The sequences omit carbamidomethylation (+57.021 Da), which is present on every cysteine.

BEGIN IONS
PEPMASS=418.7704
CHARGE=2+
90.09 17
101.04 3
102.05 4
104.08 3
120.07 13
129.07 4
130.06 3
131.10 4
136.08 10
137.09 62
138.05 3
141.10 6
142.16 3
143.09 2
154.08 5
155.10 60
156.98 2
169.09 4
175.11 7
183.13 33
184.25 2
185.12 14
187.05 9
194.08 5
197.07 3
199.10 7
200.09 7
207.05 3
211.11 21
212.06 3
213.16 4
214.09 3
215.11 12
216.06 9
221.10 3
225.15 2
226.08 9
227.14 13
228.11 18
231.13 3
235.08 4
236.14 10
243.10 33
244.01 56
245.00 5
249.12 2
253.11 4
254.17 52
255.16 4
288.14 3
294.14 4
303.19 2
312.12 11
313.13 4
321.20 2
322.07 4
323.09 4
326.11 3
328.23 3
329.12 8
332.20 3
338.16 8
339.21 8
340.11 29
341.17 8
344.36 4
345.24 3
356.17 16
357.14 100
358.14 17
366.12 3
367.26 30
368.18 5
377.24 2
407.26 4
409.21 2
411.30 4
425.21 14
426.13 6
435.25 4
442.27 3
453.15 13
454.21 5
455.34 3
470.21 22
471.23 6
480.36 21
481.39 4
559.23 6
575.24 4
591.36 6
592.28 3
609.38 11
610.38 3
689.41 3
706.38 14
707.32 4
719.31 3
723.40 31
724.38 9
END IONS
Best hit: LNELLVK[Label:13C(6)15N(2)]
Estimated confidence: 99%
Not ruled out: none found
Modifications: a heavy SILAC label on K7; Chemical formula: C32[13C]6H69N7[15N]2O11; Precursor error: +0.5 ppm; Explained intensity: 54%; Bond coverage: 6 of 6; Source protein: Heat shock protein 75 kDa, mitochondrial (TRAP1, Q12931); Organism: Homo sapiens; Order not fixed by the main ion series: none
Ions assigned: y1 155.10; y2 254.17; y3 367.26; y4 480.36; y5 609.38; y6 723.40; b2 228.11; b3 357.14; b4 470.21; y1-H2O 137.09; y2-H2O 236.14; y5-H2O 591.36; y6-NH3 706.38; b2-NH3 211.11; b3-H2O 339.21; b3-NH3 340.11; b4-NH3 453.15; a2 200.09; a3 329.12; b3 13C 358.14; y3 13C 368.18; b4-NH3 13C 454.21; b4 13C 471.23; y4 13C 481.39; y5 13C 610.38; y6-NH3 13C 707.32; y6 13C 724.38

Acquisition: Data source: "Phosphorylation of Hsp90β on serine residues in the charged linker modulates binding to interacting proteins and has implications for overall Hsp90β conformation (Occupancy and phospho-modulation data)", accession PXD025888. The specimen is from Homo sapiens. MS used: Orbitrap Fusion. MS2 resolution: low (0.5 m/z tolerance).